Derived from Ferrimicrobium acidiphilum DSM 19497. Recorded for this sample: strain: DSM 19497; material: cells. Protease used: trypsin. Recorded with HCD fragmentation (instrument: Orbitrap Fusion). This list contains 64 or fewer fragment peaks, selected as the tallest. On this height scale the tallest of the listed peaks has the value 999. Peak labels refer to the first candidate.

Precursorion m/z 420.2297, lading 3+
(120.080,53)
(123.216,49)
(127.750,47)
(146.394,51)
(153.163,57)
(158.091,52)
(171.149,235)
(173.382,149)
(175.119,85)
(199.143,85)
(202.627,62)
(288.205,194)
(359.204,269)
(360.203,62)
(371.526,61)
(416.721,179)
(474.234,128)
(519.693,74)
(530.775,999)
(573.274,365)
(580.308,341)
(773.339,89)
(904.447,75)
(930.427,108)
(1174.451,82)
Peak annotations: y1 at 175.119, y2 at 288.205, y6++ at 359.204, y7++ at 416.721, y8++ at 474.234, y9++ at 530.775, y10++ at 580.308, b2 at 199.143, y1-NH3 at 158.091, y8-NH3 at 930.427, a2 at 171.149
Peptide: VVIDDSRGEIR
Posterior probability: 99%
Modifications: none
Monoisotopic mass: 1257.6677 Da
Precursor mass error: -0.4 ppm
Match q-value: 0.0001
Neutral mass: 1257.667 Da
Order not fixed by the main ion series: S6-E9